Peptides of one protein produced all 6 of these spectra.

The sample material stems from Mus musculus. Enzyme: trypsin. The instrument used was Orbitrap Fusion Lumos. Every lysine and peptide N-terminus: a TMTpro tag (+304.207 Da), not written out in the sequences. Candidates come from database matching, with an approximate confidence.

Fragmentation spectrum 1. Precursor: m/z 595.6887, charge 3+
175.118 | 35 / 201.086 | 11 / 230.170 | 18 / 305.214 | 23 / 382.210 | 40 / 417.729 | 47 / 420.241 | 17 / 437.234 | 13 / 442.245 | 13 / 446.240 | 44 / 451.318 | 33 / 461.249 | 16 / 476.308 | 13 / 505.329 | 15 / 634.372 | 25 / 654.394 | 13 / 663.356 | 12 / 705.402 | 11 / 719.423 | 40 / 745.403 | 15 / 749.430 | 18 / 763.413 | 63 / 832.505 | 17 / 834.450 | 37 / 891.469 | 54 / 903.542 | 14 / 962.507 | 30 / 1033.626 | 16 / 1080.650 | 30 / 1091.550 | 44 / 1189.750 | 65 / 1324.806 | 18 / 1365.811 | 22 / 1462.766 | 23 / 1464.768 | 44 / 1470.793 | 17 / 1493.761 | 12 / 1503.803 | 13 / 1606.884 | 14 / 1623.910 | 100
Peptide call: DKVEVQW[+3.9949]LR, good
Ions assigned:
175.118 | 35 y1 / 201.086 | 11 ? / 230.170 | 18 ? / 305.214 | 23 intact tag / 382.210 | 40 ? / 417.729 | 47 y6++ / 420.241 | 17 b1 / 437.234 | 13 ? / 442.245 | 13 ? / 446.240 | 44 ? / 451.318 | 33 ? / 461.249 | 16 y3-NH3 / 476.308 | 13 b3++ / 505.329 | 15 ? / 634.372 | 25 ? / 654.394 | 13 b6++ / 663.356 | 12 ? / 705.402 | 11 y5 / 719.423 | 40 ? / 745.403 | 15 ? / 749.430 | 18 b7++ / 763.413 | 63 ? / 832.505 | 17 ? / 834.450 | 37 y6 / 891.469 | 54 ? / 903.542 | 14 ? / 962.507 | 30 ? / 1033.626 | 16 ? / 1080.650 | 30 b4 / 1091.550 | 44 ? / 1189.750 | 65 ? / 1324.806 | 18 ? / 1365.811 | 22 y8 / 1462.766 | 23 ? / 1464.768 | 44 ? / 1470.793 | 17 ? / 1493.761 | 12 ? / 1503.803 | 13 ? / 1606.884 | 14 ? / 1623.910 | 100 ?

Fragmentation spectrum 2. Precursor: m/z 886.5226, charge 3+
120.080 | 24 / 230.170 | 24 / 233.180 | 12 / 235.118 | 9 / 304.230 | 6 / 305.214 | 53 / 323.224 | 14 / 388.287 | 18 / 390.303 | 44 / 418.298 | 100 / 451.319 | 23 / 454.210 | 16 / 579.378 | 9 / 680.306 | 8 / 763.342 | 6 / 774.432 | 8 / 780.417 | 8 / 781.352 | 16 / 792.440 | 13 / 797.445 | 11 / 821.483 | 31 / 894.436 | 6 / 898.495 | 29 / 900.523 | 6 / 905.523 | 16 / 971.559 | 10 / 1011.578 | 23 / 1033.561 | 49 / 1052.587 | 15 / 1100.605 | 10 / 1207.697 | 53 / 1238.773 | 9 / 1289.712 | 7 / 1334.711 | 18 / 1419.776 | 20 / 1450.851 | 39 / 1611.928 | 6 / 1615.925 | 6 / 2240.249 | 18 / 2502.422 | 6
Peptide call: IPFSGKPDPVITW[+31.9898]QK, good
Ions assigned:
120.080 | 24 imm. F / 230.170 | 24 ? / 233.180 | 12 ? / 235.118 | 9 ? / 304.230 | 6 ? / 305.214 | 53 intact tag / 323.224 | 14 ? / 388.287 | 18 ? / 390.303 | 44 a1 / 418.298 | 100 b1 / 451.319 | 23 y1 / 454.210 | 16 ? / 579.378 | 9 y2 / 680.306 | 8 ? / 763.342 | 6 ? / 774.432 | 8 ? / 780.417 | 8 y3-NH3 / 781.352 | 16 ? / 792.440 | 13 ? / 797.445 | 11 y3 / 821.483 | 31 int PFSGK / 894.436 | 6 ? / 898.495 | 29 y4 / 900.523 | 6 ? / 905.523 | 16 ? / 971.559 | 10 ? / 1011.578 | 23 y5 / 1033.561 | 49 ? / 1052.587 | 15 ? / 1100.605 | 10 ? / 1207.697 | 53 y7 / 1238.773 | 9 b6 / 1289.712 | 7 ? / 1334.711 | 18 ? / 1419.776 | 20 y9 / 1450.851 | 39 b8 / 1611.928 | 6 ? / 1615.925 | 6 ? / 2240.249 | 18 y14 / 2502.422 | 6 ?

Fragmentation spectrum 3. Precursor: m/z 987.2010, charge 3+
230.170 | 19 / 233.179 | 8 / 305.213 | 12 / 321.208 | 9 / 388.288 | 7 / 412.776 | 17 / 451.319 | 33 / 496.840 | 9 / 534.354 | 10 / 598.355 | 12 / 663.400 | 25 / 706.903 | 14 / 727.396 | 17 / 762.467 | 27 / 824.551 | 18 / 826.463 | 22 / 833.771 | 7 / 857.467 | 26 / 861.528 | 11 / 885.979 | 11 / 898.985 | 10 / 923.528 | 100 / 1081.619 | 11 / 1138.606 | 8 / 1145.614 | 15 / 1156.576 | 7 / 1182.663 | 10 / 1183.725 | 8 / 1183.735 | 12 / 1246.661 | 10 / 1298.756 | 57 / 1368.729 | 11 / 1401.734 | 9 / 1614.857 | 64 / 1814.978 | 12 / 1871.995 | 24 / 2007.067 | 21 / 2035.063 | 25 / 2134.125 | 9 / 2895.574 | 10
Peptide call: SKPVYDGGSDVTGYVVEM[+15.9949]K, firm
Ions assigned:
230.170 | 19 ? / 233.179 | 8 ? / 305.213 | 12 intact tag / 321.208 | 9 ? / 388.288 | 7 ? / 412.776 | 17 b2++ / 451.319 | 33 y1 / 496.840 | 9 ? / 534.354 | 10 y2-CH4SO / 598.355 | 12 y2 / 663.400 | 25 y3-CH4SO / 706.903 | 14 b8++ / 727.396 | 17 y3 / 762.467 | 27 y4-CH4SO / 824.551 | 18 b2 / 826.463 | 22 y4 / 833.771 | 7 ? / 857.467 | 26 b11++ / 861.528 | 11 ? / 885.979 | 11 ? / 898.985 | 10 b12-H2O++ / 923.528 | 100 ? / 1081.619 | 11 y7-CH4SO / 1138.606 | 8 ? / 1145.614 | 15 y7 / 1156.576 | 7 ? / 1182.663 | 10 y8-CH4SO / 1183.725 | 8 ? / 1183.735 | 12 b5 / 1246.661 | 10 y8 / 1298.756 | 57 b6 / 1368.729 | 11 ? / 1401.734 | 9 ? / 1614.857 | 64 b10 / 1814.978 | 12 b12 / 1871.995 | 24 b13 / 2007.067 | 21 a14 / 2035.063 | 25 b14 / 2134.125 | 9 b15 / 2895.574 | 10 ?

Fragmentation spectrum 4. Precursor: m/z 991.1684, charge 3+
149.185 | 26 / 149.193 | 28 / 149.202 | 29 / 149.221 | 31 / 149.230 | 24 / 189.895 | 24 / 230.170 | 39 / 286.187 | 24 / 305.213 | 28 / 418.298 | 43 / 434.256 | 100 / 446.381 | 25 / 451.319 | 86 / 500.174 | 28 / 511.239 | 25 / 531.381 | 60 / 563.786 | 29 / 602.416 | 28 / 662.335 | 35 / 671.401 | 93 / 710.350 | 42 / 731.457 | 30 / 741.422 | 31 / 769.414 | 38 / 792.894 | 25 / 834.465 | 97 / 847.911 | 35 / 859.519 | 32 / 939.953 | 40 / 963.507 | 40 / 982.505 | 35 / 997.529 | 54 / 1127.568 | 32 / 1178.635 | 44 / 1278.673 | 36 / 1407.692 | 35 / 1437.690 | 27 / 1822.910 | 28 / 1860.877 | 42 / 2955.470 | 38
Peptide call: EPTHVEESHSQQTTLEYGYK, firm
Ions assigned:
149.185 | 26 ? / 149.193 | 28 ? / 149.202 | 29 ? / 149.221 | 31 ? / 149.230 | 24 ? / 189.895 | 24 ? / 230.170 | 39 ? / 286.187 | 24 ? / 305.213 | 28 intact tag / 418.298 | 43 ? / 434.256 | 100 b1 / 446.381 | 25 ? / 451.319 | 86 y1 / 500.174 | 28 ? / 511.239 | 25 ? / 531.381 | 60 ? / 563.786 | 29 b7++ / 602.416 | 28 ? / 662.335 | 35 ? / 671.401 | 93 y3 / 710.350 | 42 ? / 731.457 | 30 ? / 741.422 | 31 a4 / 769.414 | 38 b4 / 792.894 | 25 ? / 834.465 | 97 y4 / 847.911 | 35 ? / 859.519 | 32 ? / 939.953 | 40 ? / 963.507 | 40 y5 / 982.505 | 35 ? / 997.529 | 54 b6 / 1127.568 | 32 ? / 1178.635 | 44 ? / 1278.673 | 36 ? / 1407.692 | 35 ? / 1437.690 | 27 b10 / 1822.910 | 28 ? / 1860.877 | 42 ? / 2955.470 | 38 ?

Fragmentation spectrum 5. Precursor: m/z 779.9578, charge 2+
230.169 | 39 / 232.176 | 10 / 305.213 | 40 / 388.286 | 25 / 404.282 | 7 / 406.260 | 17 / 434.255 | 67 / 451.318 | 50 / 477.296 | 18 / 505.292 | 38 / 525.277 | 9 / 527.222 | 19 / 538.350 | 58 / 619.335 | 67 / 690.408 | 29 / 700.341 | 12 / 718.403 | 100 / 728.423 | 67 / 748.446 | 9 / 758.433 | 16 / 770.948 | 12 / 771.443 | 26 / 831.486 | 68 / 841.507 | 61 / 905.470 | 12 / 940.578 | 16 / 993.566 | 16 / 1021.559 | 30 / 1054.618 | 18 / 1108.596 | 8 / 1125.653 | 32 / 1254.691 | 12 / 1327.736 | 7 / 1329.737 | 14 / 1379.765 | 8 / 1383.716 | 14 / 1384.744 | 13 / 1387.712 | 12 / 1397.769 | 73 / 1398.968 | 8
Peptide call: EANVIW[+3.9949]SK, good
Ions assigned:
230.169 | 39 ? / 232.176 | 10 ? / 305.213 | 40 intact tag / 388.286 | 25 ? / 404.282 | 7 ? / 406.260 | 17 a1 / 434.255 | 67 b1 / 451.318 | 50 y1 / 477.296 | 18 a2 / 505.292 | 38 b2 / 525.277 | 9 ? / 527.222 | 19 ? / 538.350 | 58 y2 / 619.335 | 67 b3 / 690.408 | 29 a4 / 700.341 | 12 ? / 718.403 | 100 b4 / 728.423 | 67 y3 / 748.446 | 9 ? / 758.433 | 16 ? / 770.948 | 12 parent-H2O++ / 771.443 | 26 parent-NH3++ / 831.486 | 68 b5 / 841.507 | 61 y4 / 905.470 | 12 ? / 940.578 | 16 y5 / 993.566 | 16 a6 / 1021.559 | 30 b6 / 1054.618 | 18 y6 / 1108.596 | 8 b7 / 1125.653 | 32 y7 / 1254.691 | 12 ? / 1327.736 | 7 ? / 1329.737 | 14 ? / 1379.765 | 8 ? / 1383.716 | 14 ? / 1384.744 | 13 ? / 1387.712 | 12 ? / 1397.769 | 73 ? / 1398.968 | 8 ?

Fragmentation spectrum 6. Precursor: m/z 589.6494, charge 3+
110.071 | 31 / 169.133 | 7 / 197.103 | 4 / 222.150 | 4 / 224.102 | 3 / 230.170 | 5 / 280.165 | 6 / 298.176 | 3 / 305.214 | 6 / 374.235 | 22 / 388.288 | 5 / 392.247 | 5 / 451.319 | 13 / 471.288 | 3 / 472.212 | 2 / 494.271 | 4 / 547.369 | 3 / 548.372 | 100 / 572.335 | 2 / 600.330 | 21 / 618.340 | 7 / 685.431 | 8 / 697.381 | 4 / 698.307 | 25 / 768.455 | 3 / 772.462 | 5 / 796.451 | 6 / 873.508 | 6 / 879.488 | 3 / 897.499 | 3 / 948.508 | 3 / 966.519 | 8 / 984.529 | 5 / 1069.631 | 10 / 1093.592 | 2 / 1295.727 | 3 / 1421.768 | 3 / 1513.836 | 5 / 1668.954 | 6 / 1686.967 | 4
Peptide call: S[+79.9663]PEPVTSHPK, firm
Ions assigned:
110.071 | 31 imm. H / 169.133 | 7 ? / 197.103 | 4 ? / 222.150 | 4 ? / 224.102 | 3 ? / 230.170 | 5 ? / 280.165 | 6 int PVT-H2O / 298.176 | 3 int PVT / 305.214 | 6 intact tag / 374.235 | 22 ? / 388.288 | 5 ? / 392.247 | 5 ? / 451.319 | 13 y1 / 471.288 | 3 b2-H3PO4 / 472.212 | 2 b1 / 494.271 | 4 ? / 547.369 | 3 ? / 548.372 | 100 y2 / 572.335 | 2 ? / 600.330 | 21 b3-H3PO4 / 618.340 | 7 ? / 685.431 | 8 y3 / 697.381 | 4 b4-H3PO4 / 698.307 | 25 b3 / 768.455 | 3 ? / 772.462 | 5 y4 / 796.451 | 6 b5-H3PO4 / 873.508 | 6 y5 / 879.488 | 3 ? / 897.499 | 3 b6-H3PO4 / 948.508 | 3 ? / 966.519 | 8 ? / 984.529 | 5 b7-H3PO4 / 1069.631 | 10 y7 / 1093.592 | 2 ? / 1295.727 | 3 y9 / 1421.768 | 3 ? / 1513.836 | 5 ? / 1668.954 | 6 ? / 1686.967 | 4 ?

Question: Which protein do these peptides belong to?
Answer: Titin (Ttn, A2ASS6).